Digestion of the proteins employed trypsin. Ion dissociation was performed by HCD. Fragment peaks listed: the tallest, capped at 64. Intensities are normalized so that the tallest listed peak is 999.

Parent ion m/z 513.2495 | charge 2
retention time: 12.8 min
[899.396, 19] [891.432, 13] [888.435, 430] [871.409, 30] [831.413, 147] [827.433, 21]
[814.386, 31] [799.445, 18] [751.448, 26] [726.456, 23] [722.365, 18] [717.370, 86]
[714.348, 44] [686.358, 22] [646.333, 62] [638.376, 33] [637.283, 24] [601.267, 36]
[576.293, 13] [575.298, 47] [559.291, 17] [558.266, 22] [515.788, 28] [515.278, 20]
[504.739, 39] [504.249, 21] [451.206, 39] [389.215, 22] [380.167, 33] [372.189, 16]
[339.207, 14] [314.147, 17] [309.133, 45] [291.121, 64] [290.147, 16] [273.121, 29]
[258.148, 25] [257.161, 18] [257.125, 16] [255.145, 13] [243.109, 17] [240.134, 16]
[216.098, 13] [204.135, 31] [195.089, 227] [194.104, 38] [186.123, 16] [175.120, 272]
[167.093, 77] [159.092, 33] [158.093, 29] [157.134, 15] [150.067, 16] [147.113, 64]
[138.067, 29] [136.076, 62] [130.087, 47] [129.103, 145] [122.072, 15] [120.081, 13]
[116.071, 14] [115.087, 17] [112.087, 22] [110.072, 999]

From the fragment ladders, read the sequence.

At charge 2+, a precursor m/z of 513.2495 gives a neutral mass of 1024.484 Da.

Take water plus a proton (19.018) as the start and read the y series from the C-terminus:
y1 175.120: +156.102 = R
y2 290.147: +115.027 = D
y3 389.215: +99.068 = V
y4 575.298: +186.083 = W
y5 646.333: +71.035 = A
y6 717.370: +71.037 = A
y7 831.413: +114.043 = N
y8 888.435: +57.022 = G
Step from the final y ion to the whole peptide (MH+): 137.06 = H

b-ion series, N-terminus onward, starting at 1.007 (a proton):
b2 195.089: +194.082 = a gap, perhaps G + H
b3 309.133: +114.044 = N
b4 380.167: +71.034 = A
b5 451.206: +71.039 = A
b6 637.283: +186.077 = W
From the final b ion to the full peptide (MH+, water subtracted): 370.20 = an unassigned stretch

The match is HGNAAWVDR (calculated mass 1024.484 Da).

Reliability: near certain, 99%
Ions assigned: 110.072: immonium H; 888.435: y8; 175.120: y1; 195.089: b2; 831.413: y7; 717.370: y6; 167.093: a2; 291.121: b3-H2O; 646.333: y5; 575.298: y4; 309.133: b3; 504.739: parent-NH3++; 451.206: b5; 380.167: b4; 159.092: immonium W; 814.386: y7-NH3; 871.409: y8-NH3; 273.121: y2-NH3; 158.093: y1-NH3; 637.283: b6; 389.215: y3; 558.266: y4-NH3; 112.087: immonium R-NH3; 504.249: parent-H2O++; 314.147: internal GNAA; 243.109: internal GNA; 290.147: y2; 372.189: y3-NH3; 257.125: internal NAA